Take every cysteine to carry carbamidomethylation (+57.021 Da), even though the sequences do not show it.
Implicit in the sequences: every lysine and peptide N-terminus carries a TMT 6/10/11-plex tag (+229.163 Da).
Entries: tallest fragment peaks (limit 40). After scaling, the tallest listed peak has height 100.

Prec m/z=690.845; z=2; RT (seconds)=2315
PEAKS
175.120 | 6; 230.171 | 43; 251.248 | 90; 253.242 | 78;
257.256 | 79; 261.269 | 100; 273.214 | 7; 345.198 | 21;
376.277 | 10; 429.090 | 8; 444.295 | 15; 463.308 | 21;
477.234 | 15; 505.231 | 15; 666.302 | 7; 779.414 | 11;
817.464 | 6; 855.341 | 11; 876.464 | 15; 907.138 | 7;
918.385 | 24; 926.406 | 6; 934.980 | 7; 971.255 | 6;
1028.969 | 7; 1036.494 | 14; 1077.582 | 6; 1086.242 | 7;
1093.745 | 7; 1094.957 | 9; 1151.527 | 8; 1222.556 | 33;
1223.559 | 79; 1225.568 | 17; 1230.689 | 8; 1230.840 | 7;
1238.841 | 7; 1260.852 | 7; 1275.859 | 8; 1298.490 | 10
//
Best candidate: DCPNSDSK
How sure: 98%
Competing matches: none in contention
Elemental formula: C50[13C]8H95N13[15N]2O21S
Monoisotopic mass: 1379.6757 Da
Share of listed intensity explained: 22%
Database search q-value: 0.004
Order not fixed by the main ion series: N4-D6
Assigned peaks:
- cleaved tag, 230.171
- b1, 345.198
- y1, 376.277
- y2, 463.308
- a2, 477.234
- b2, 505.231
- y5, 779.414
- y6, 876.464
- b6, 918.385
- y7, 1036.494

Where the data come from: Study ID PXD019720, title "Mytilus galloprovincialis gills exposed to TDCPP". Sampled organism(s): Mytilus galloprovincialis. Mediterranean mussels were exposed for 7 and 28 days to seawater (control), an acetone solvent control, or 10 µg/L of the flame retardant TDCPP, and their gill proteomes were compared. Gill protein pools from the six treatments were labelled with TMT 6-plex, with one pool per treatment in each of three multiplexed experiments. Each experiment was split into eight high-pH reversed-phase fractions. Sample conditions: run type: fraction series; material: gills; mixed conditions: control, solvent control (acetone) and TDCPP 10 µg/L at 7 and 28 days; extract: high pH reversed-phase peptide fraction; fraction: fraction 1. Digestion: trypsin. Spectra were acquired on LTQ Orbitrap Elite.